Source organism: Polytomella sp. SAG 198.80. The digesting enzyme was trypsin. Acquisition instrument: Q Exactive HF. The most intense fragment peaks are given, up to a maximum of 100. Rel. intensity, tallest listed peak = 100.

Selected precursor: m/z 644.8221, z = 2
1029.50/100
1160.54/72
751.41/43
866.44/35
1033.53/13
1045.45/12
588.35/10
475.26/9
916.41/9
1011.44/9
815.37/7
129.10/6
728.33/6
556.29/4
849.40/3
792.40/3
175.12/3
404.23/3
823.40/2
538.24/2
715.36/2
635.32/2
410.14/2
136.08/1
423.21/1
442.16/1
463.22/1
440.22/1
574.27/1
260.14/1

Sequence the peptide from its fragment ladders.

A neutral mass of 1287.630 Da follows from the precursor at m/z 644.8221 with charge 2+.

y series, read from the C-terminus, starting from water plus a proton (19.018):
y1 175.12: +156.10 = R
y(n) 404.23: +229.11 = a mass that would fit Q + T
y(n) 475.26: +71.03 = A
y(n) 588.35: +113.09 = L/I
y(n) 751.41: +163.06 = Y
y(n) 866.44: +115.03 = D
y(n) 1029.50: +163.06 = Y
y(n) 1160.54: +131.04 = M
The last y ion falls 128.10 short of MH+, which corresponds to K

b fragments, read from the N-terminus, starting with one proton (1.007):
b2 260.14: +259.13 = a mass that would fit K + M
b3 423.21: +163.07 = Y
b4 538.24: +115.03 = D

Putting the steps together: KMYDYLA[gap 229.11]R. This is not a full sequence. Leu and Ile weigh the same, so both are written L.

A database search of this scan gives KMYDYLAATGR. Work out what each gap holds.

ATG accounts for the 229.11 gap (calc. 229.106).
Whole peptide: calculated 1287.628 Da, measured 1287.630.

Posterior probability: 0.99
Fragment matches:
- 136.08: imm(Y)
- 175.12: y1
- 260.14: b2
- 404.23: y4
- 410.14: internal-MYD
- 423.21: b3
- 442.16: internal-YDY
- 475.26: y5
- 538.24: b4
- 588.35: y6
- 751.41: y7
- 849.40: y8-NH3
- 866.44: y8
- 1029.50: y9
- 1160.54: y10
Likely interfering peptide: QLETSGDYAFR (2+), giving y4 556.29, y6 728.33, y7 815.37, y8 916.41, y9 1045.45